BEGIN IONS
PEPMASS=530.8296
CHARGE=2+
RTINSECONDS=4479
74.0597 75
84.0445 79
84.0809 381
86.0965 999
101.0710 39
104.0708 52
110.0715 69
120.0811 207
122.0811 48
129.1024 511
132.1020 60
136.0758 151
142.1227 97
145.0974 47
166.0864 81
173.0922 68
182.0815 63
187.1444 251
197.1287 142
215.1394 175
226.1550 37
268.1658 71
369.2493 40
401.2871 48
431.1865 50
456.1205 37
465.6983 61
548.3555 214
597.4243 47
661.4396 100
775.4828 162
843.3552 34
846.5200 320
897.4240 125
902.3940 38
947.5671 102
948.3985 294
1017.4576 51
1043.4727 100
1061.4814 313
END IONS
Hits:
#1 ITANLFRIL - 99%
PTMs: none
Bond coverage: 7 of 8
Organism: Homo sapiens
Neutral mass: 1059.645 Da
Order not fixed by the main ion series: R7-I8
Annotated peaks: 74.0597 (T immonium), 86.0965 (L/I immonium), 120.0811 (F immonium), 132.1020 (y1), 145.0974 (internal TA-CO), 173.0922 (internal TA), 187.1444 (a2), 197.1287 (b2-H2O), 215.1394 (b2), 268.1658 (b3-H2O), 401.2871 (y3), 548.3555 (y4), 661.4396 (y5), 775.4828 (y6), 846.5200 (y7), 947.5671 (y8)

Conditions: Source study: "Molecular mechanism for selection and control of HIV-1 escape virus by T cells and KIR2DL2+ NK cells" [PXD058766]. The study's record names Homo sapiens and Human immunodeficiency virus 1. Experimental condition: strain: CD4.221-C*12:02; material: B lymphoblastoid cells; treatment: HIV-1 NL4-3 PolV472A infection; genotype: virus Pol V472A mutant; time: 3 days post infection; extract: HLA class I peptides (W6/32 immunoprecipitation); fraction: even fraction pool. Take into account that no protease digestion was applied to these peptides. Instrument: Q Exactive HF.